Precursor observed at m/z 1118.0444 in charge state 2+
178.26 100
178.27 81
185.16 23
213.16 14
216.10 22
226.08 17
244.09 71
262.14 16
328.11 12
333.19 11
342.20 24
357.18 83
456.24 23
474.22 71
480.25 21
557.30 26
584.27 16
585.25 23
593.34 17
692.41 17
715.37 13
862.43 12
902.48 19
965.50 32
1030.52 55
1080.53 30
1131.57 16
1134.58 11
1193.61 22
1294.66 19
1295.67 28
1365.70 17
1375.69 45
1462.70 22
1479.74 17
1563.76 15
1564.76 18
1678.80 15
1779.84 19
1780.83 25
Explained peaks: 185.16 = int. IV-CO; 213.16 = int. IV; 216.10 = a2; 226.08 = b2-H2O; 244.09 = b2; 262.14 = y2; 328.11 = int. PDD; 342.20 = int. EIV; 357.18 = b3; 456.24 = b4; 474.22 = y4; 557.30 = int. PAFLQ; 584.27 = y5-H2O; 585.25 = y5-NH3; 715.37 = y6; 862.43 = y7; 1030.52 = y9; 1131.57 = y10; 1375.69 = y12; 1563.76 = y14; 1564.76 = y14 M+1; 1678.80 = y15; 1779.84 = y16; 1780.83 = y16 M+1
Leading candidate: NEIVTDTSPFTPAFLQPDDK
Chance of being right: 99%
PTMs: none
Mass error: -0.0 ppm
Share of listed intensity explained: 59%
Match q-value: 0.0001
Protein: Microtubule-associated protein (MAP2, A0A8I5R684)
Observed mass: 2234.074 Da

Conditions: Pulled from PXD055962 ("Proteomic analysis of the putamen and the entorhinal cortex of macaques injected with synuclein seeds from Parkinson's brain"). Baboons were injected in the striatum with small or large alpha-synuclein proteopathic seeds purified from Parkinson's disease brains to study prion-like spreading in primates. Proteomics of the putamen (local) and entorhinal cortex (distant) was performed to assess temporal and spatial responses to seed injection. The sample: organism: Papio (baboon). The peptides come from proteins digested with trypsin. The instrument was Orbitrap Fusion Lumos, and the fragmentation method was HCD.